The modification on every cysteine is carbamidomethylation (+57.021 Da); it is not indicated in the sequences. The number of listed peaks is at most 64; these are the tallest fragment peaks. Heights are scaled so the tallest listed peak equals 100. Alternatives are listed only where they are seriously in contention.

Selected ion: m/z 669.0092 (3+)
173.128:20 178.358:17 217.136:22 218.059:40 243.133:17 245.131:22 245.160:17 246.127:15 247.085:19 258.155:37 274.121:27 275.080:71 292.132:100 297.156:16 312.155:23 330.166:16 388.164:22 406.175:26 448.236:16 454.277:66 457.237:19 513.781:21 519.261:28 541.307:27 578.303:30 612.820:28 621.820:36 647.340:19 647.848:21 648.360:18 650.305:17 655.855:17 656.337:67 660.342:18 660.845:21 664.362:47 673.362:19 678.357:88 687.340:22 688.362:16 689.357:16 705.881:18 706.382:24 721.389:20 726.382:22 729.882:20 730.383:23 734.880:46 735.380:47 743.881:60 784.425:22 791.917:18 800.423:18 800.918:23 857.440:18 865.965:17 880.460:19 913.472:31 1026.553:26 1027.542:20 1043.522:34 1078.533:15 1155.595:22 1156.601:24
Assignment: RTPVSDKEIESIMLGGCI
Confidence: secure, 99%
PTMs: only the fixed ones
Calculated monoisotopic mass: 2004.0020 Da
Precursor mass error: +1.9 ppm
Measured neutral mass: 2004.006 Da
Residues whose order the peaks leave open: R1-T2, P3-V4, C17-I18
Explained peaks: 217.136 -> int. IM-CO; 218.059 -> int. GC; 243.133 -> int. EI; 245.131 -> int. IM; 258.155 -> b2; 274.121 -> y2-H2O; 275.080 -> int. GGC; 292.132 -> y2; 312.155 -> int. IES-H2O; 330.166 -> int. IES; 388.164 -> y4-H2O; 406.175 -> y4; 448.236 -> b8-H2O++; 454.277 -> b4; 457.237 -> b8++; 513.781 -> b9++; 519.261 -> y5; 541.307 -> b5; 578.303 -> b10++; 612.820 -> b11-H2O++; 621.820 -> b11++; 650.305 -> y6; 656.337 -> b6; 678.357 -> b12++; 734.880 -> b13-H2O++; 735.380 -> b13-H2O++ iso1; 743.881 -> b13++; 784.425 -> b7; 791.917 -> b14-NH3++; 800.423 -> b14++; 800.918 -> b14++ iso1; 857.440 -> b16++; 913.472 -> b8; 1026.553 -> b9; 1155.595 -> b10; 1156.601 -> b10 iso1

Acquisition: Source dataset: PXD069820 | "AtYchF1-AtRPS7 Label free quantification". The sample derives from Arabidopsis thaliana. Label-free proteomics of Arabidopsis seedlings overexpressing AtYchF1 or AtRPS7 in their respective knockdown mutant backgrounds. Lines expressing interaction-deficient mutant forms are included to assess the functional significance of the YchF1–RPS7 interaction, with Columbia wild type as a control. Recorded for this sample: material: whole seedlings; time: 11 days old. Protein digestion was performed with trypsin. Run on Orbitrap Fusion Lumos, fragmented with HCD.